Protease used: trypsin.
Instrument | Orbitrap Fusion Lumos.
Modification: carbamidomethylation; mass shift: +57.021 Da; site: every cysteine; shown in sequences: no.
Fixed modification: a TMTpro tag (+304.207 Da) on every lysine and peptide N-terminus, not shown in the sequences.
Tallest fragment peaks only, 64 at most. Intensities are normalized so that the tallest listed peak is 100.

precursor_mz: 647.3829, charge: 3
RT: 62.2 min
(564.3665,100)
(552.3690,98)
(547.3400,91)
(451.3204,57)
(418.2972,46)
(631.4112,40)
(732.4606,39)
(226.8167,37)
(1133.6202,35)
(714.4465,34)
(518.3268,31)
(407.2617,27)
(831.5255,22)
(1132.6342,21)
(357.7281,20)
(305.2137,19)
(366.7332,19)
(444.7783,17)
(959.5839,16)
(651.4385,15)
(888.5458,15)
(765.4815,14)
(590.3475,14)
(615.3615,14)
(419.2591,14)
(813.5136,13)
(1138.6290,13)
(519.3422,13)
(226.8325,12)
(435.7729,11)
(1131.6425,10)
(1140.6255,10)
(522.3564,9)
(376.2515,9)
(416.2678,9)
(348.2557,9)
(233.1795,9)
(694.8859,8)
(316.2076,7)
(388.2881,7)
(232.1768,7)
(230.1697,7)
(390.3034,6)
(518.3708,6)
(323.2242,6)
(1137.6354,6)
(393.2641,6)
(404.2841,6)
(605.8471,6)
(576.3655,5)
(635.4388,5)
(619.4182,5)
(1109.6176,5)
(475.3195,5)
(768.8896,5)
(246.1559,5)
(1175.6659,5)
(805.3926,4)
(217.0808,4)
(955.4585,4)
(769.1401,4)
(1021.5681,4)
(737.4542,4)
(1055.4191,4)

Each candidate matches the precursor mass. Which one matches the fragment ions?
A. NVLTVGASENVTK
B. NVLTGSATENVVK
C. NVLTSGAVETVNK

A, that is, NVLTVGASENVTK. Matched b and y ions per candidate: 13 for A, 5 for B and 7 for C.

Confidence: near certain, 99%
Fragment ions: 305.2137 intact tag, 419.2591 b1, 451.3204 y1, 518.3268 b2, 552.3690 y2, 631.4112 b3, 651.4385 y3, 714.4465 b4-H2O, 732.4606 b4, 765.4815 y4, 813.5136 b5-H2O, 831.5255 b5, 888.5458 b6, 959.5839 b7, 1109.6176 y8, 1175.6659 b9